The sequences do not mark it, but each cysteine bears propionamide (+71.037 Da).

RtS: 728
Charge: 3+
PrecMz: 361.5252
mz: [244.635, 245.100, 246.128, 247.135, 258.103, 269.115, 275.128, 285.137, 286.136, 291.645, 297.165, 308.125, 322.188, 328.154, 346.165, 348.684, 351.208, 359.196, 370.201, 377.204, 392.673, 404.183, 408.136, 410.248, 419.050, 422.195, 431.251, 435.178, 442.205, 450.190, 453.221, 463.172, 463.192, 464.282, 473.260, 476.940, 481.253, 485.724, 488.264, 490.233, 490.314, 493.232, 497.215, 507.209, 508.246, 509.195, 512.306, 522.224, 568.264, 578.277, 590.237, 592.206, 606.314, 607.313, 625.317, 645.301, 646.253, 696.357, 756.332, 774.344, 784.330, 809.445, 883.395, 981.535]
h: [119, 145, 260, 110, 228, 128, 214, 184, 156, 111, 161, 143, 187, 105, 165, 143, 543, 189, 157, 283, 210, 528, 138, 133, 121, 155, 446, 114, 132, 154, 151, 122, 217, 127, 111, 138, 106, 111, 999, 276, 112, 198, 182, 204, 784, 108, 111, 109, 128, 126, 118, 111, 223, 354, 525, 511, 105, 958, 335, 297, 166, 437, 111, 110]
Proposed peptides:
1. CVLAHHFGK (99%)
PTMs: only the fixed ones
Molecular formula: C49H75N15O11S
Precursor error: +4.3 ppm
Intensity explained: 32%
Bond coverage: 5 of 8
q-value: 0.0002
Termini: one end was not made by the enzyme
Residues whose order the peaks leave open: C1-V2, F7-K9
Peaks accounted for: 351.208 (y3) | 488.264 (y4) | 244.635 (y4^2+) | 625.317 (y5) | 696.357 (y6) | 348.684 (y6^2+) | 809.445 (y7) | 246.128 (a2) | 322.188 (int LAH) | 346.165 (int AHH) | 422.195 (int HHF) | 493.232 (int AHHF)

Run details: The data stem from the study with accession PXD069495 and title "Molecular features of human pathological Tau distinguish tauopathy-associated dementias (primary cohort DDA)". Origin (species): Homo sapiens. Pathological Tau was isolated from post-mortem brains of people with different tauopathies (Alzheimer disease, familial AD, chronic traumatic encephalopathy, corticobasal degeneration, Pick's disease, progressive supranuclear palsy, dementia with Lewy bodies) and healthy controls to map disease-specific post-translational modifications. This subset holds data-dependent acquisition runs of sarkosyl-insoluble Tau fractions from Alzheimer disease and chronic traumatic encephalopathy cases. Experimental condition: material: cerebral cortex; clinical group: chronic traumatic encephalopathy; extract: sarkosyl-insoluble fraction. Protein digestion was performed with trypsin. Measurements were performed with timsTOF Pro as the instrument.